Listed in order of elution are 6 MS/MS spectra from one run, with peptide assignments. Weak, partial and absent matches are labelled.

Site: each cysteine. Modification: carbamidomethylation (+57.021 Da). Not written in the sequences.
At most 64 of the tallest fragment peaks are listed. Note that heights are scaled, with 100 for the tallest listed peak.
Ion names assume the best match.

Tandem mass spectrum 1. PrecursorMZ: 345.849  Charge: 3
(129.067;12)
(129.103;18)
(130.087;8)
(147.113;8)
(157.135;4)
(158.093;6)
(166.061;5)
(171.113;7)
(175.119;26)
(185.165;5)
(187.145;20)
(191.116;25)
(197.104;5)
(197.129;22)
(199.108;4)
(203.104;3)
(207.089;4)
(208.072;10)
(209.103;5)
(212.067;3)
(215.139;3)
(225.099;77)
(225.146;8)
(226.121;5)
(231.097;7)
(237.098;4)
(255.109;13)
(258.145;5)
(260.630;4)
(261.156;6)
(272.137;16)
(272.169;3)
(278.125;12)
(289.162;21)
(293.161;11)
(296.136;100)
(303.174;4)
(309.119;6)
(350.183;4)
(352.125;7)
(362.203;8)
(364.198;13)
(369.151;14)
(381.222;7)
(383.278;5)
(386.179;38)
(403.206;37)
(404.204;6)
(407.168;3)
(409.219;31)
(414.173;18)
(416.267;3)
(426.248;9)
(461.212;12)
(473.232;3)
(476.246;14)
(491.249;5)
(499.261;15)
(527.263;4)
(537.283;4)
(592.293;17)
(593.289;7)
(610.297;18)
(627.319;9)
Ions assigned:
y(1) +R	175.119
y(2) +N	289.162
y(3) +N[Ammonia-loss]	386.179
y(4) +L	499.261
y(5) +Q	627.319
b(2) +SH	225.099
b(3) +A	296.136
b(4) +L	409.219
b(5) +Q	537.283
y(1)-NH3	158.093
y(2)-NH3	272.137
y(3)-NH3	369.151
y(5)-NH3	610.297
b(2)-H2O	207.089
b(3)-H2O	278.125
b(5)-NH3^2	260.630
a(2)	197.104
a(4)	381.222
internal-HA	209.103
internal-N[Ammonia-loss]N	212.067
First choice: SHALQLN[Ammonia-loss]NR
Estimated probability: 0.40
Other contenders: SHALQLNN[Ammonia-loss]R [0.35]; another sequence or form [0.25]
Measured neutral mass: 1034.525 Da

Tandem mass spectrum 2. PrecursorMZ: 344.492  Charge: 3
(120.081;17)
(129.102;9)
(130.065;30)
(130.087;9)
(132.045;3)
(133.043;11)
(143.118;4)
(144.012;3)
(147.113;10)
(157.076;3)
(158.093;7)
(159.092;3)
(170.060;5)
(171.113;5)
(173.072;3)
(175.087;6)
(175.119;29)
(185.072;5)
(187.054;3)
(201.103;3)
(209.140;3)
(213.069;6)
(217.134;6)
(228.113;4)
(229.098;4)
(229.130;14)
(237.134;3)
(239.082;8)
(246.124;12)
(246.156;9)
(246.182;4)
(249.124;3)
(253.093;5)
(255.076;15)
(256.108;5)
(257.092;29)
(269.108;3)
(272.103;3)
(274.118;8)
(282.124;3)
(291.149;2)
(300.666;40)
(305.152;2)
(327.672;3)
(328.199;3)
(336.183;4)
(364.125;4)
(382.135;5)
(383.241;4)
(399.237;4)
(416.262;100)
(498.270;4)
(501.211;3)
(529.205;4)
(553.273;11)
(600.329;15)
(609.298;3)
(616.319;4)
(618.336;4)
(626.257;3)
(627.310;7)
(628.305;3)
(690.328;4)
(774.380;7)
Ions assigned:
y(1) +K	147.113
y(2) +V	246.182
y(3) +H	383.241
y(4) +D	498.270
y(5) +E	627.310
y(6) +F	774.380
y(7)^3 +P	291.149
y(1)-H2O	129.102
y(1)-NH3	130.087
y(5)-H2O	609.298
y(5)-H2O^2	305.152
a(1)	133.043
immonium F	120.081
First choice: CPFEDHVK
Estimated probability: 0.90
Modifications: only the fixed ones | Formula: C45H66N12O14S | Calculated monoisotopic mass: 1030.4542 Da | Matched intensity: 16% | Cleavages seen: 7 of 7 | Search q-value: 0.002 | Species: Homo sapiens | Measured neutral mass: 1030.454 Da

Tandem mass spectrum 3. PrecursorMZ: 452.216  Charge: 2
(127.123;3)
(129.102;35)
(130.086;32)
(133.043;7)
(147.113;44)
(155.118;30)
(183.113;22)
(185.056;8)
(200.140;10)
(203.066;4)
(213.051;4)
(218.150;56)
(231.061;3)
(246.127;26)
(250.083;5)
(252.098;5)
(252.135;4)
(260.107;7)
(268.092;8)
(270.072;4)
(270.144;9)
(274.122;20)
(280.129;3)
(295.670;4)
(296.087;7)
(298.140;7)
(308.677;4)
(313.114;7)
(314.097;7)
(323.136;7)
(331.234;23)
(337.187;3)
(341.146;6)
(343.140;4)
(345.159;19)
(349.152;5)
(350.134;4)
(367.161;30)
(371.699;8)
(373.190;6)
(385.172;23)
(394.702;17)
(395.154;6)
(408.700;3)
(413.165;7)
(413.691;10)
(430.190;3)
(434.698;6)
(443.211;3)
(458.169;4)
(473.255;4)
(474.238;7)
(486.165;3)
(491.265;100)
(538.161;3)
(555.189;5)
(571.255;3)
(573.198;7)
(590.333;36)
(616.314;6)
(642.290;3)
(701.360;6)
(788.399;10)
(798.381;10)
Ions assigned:
y(1) +K	147.113
y(2) +A	218.150
y(3) +L	331.234
y(4) +C	491.265
y(5) +V	590.333
y(5)^2	295.670
y(6)^2 +T[Dehydrated]	337.187
y(7) +D	788.399
y(7)^2	394.702
b(2) +DD	231.061
b(3) +T[Dehydrated]	314.097
b(4) +V	413.165
b(5) +C	573.198
y(1)-H2O	129.102
y(1)-NH3	130.086
y(2)-H2O	200.140
y(4)-H2O	473.255
y(4)-NH3	474.238
b(2)-H2O	213.051
b(3)-H2O	296.087
b(4)-H2O	395.154
b(5)-H2O	555.189
a(2)	203.066
a(4)	385.172
precursor-H2O^2	443.211
internal-T[Dehydrated]V-CO	155.118
internal-T[Dehydrated]V	183.113
internal-CL-CO	246.127
internal-VC	260.107
internal-CL	274.122
internal-DT[Dehydrated]V-H2O	280.129
internal-DT[Dehydrated]V	298.140
internal-CLA	345.159
internal-VCL	373.190
internal-DT[Dehydrated]VC	458.169
immonium C(cam)	133.043
First choice: DDT[Dehydrated]VCLAK
Estimated probability: 0.70
Other contenders: DD[Dehydrated]TVCLAK [0.15]; another sequence or form [0.15]
Species: Homo sapiens | Measured neutral mass: 902.417 Da

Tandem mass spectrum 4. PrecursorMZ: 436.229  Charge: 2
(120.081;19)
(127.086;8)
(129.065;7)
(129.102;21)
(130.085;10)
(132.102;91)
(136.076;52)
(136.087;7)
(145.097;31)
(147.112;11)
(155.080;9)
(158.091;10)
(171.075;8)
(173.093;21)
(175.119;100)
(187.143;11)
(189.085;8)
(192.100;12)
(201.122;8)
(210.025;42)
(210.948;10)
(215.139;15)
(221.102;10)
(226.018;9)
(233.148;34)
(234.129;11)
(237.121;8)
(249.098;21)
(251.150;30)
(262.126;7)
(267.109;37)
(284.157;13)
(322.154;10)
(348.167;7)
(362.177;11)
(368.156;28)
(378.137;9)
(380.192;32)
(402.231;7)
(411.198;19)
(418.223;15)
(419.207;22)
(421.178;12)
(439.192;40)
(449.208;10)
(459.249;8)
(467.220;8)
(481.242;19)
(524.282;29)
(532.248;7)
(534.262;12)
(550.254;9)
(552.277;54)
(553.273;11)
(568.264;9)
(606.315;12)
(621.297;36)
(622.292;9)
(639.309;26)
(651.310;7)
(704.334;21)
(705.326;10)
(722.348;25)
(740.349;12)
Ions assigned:
y(1) +L	132.102
y(2) +T	233.148
b(2) +AT	173.093
b(4) +EH	439.192
b(5) +L	552.277
b(6) +S	639.309
b(7) +T	740.349
y(2)-H2O	215.139
b(2)-H2O	155.080
b(4)-H2O	421.178
b(5)-H2O	534.262
b(6)-H2O	621.297
b(7)-H2O	722.348
a(2)	145.097
a(4)	411.198
a(5)	524.282
internal-TEH	368.156
internal-EHL	380.192
internal-TEHL	481.242
First choice: ATEHLSTL
Estimated probability: 0.98
Modifications: none | Formula: C37H62N10O14 | Calculated monoisotopic mass: 870.4447 Da | Matched intensity: 44% | Cleavages seen: 5 of 7 | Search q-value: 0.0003 | Species: Homo sapiens | Measured neutral mass: 870.443 Da

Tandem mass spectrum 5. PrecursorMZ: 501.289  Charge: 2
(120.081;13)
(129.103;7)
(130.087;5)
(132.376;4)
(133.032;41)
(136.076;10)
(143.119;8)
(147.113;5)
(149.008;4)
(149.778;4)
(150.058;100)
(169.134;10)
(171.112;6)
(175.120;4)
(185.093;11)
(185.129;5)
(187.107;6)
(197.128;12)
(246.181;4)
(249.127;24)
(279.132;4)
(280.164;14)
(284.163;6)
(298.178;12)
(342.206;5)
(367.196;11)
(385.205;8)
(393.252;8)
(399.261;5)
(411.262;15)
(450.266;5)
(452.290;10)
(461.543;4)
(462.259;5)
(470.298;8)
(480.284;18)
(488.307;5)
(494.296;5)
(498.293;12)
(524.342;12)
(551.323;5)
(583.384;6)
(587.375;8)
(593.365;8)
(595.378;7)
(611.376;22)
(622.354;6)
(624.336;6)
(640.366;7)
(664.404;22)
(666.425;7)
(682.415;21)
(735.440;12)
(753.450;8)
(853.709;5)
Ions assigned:
y(1) +M	150.058
y(2) +V	249.127
b(2) +SP	185.093
b(3) +V	284.163
b(4) +T	385.205
b(5) +L	498.293
b(6) +L	611.376
b(7) +A	682.415
b(8) +A	753.450
b(4)-H2O	367.196
b(5)-H2O	480.284
b(6)-H2O	593.365
b(7)-H2O	664.404
b(8)-H2O	735.440
a(5)	470.298
a(6)	583.384
internal-AV-CO	143.119
internal-PV-CO	169.134
internal-AV	171.112
internal-LA	185.129
internal-PV	197.128
internal-PVT-H2O	280.164
internal-PVT	298.178
internal-TLLA	399.261
internal-PVTL	411.262
internal-PVTLL	524.342
internal-PVTLLA	595.378
First choice: SPVTLLAAVM
Estimated probability: 0.99
Modifications: none | Formula: C45H80N10O13S | Calculated monoisotopic mass: 1000.5627 Da | Matched intensity: 67% | Cleavages seen: 8 of 9 | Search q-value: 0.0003 | Species: Homo sapiens | Measured neutral mass: 1000.563 Da

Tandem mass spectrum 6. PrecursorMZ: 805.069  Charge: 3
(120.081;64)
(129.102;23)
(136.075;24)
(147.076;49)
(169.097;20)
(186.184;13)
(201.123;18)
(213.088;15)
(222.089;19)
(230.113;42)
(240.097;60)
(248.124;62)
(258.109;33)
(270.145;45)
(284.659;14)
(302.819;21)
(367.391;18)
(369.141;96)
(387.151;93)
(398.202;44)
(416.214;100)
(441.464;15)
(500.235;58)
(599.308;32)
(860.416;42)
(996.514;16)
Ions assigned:
y(1) +Q	147.076
y(2) +T	248.124
y(4) +PA	416.214
b(3) +[Formyl]-AGT	258.109
b(4) +E	387.151
b(5) +L	500.235
b(6) +V	599.308
b(8) +NF	860.416
y(4)-H2O	398.202
b(3)-H2O	240.097
b(4)-H2O	369.141
a(3)	230.113
internal-PA	169.097
internal-LS	201.123
internal-PAT	270.145
immonium F	120.081
immonium Y	136.075
First choice: [Formyl]-AGTELVNFLSYFVELGTQPATQ
Estimated probability: 0.40
Other contenders: another sequence or form [0.60]
Measured neutral mass: 2412.185 Da

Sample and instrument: The sample was obtained from Homo sapiens. Recorded for this sample: material: serum; clinical group: HLA-conferred type 1 diabetes risk; time: time of delivery. Protease for the digest: trypsin. Which instrument and fragmentation? Q Exactive HF and HCD.